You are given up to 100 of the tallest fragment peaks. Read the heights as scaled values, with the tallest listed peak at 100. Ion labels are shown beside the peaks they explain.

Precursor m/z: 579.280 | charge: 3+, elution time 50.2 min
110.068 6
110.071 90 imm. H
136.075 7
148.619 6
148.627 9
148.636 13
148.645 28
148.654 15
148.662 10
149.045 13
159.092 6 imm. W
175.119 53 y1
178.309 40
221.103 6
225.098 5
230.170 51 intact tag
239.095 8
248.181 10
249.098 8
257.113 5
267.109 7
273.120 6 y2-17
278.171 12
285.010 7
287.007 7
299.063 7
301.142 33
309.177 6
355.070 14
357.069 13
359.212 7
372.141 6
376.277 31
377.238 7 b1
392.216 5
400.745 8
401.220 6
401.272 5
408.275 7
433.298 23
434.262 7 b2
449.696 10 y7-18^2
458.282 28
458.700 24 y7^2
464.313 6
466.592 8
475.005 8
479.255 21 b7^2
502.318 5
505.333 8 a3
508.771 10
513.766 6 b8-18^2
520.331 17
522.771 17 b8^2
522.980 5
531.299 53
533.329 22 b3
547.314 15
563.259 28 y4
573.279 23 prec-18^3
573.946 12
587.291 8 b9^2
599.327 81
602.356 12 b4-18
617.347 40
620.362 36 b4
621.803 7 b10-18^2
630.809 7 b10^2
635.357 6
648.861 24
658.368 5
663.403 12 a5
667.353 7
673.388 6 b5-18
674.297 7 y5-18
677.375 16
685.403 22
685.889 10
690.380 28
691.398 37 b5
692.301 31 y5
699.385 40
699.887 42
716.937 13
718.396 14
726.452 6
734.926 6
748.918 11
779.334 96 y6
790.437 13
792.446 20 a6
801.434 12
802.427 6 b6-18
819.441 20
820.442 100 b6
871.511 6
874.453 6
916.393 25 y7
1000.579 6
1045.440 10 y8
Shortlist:
  [+229.1629]-FGVSAEHSESWDR, 99%
Formula: C73[13C]4H111N20[15N]O25; Backbone bonds with an ion: 11 of 12; Precursor neutral mass: 1734.818 Da

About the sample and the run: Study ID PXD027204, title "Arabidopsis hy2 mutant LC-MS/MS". In terms of species, the sample is from Arabidopsis thaliana. Experimental condition: strain: Col-4; material: seedlings; genotype: wild type; medium: half-strength Murashige and Skoog, 1% sucrose, agar; fraction: 5. The digest was prepared with trypsin. Instrument used: Orbitrap Fusion Lumos. Fragmentation used: HCD.